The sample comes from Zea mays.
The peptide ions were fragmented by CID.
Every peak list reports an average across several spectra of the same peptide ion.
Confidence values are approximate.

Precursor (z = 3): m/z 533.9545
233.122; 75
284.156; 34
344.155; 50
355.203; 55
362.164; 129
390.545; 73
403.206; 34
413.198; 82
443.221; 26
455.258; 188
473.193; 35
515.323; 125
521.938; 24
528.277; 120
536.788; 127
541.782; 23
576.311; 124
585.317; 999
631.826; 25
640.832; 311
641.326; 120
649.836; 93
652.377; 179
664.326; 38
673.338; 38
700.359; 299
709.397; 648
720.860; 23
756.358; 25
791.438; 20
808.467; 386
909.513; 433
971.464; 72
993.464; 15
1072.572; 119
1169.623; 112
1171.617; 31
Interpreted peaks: 515.323: y4, 652.377: y5 +H, 709.397: y6 +G, 355.203: y6(2+), 808.467: y7 +V, 909.513: y8 +T, 455.258: y8(2+), 1072.572: y9 +Y, 536.788: y9(2+), 1169.623: y10 +P, 585.317: y10(2+), 649.836: y11(2+) +E, 700.359: y12(2+) +T, 791.438: y7-17, 576.311: y10-18(2+), 640.832: y11-18(2+), 641.326: y11-17(2+), 284.156: b3-18, 413.198: b4-18, 344.155: internal PYT-18, 362.164: internal PYT
Plausible peptides:
1. SLTEPYTVGHNLLR: 0.99
Molecular formula: C71H114N20O22
Intensity explained: 87%
Cleavages seen: 9 of 13
Stretches of unproven order: S1-L2, N11-R14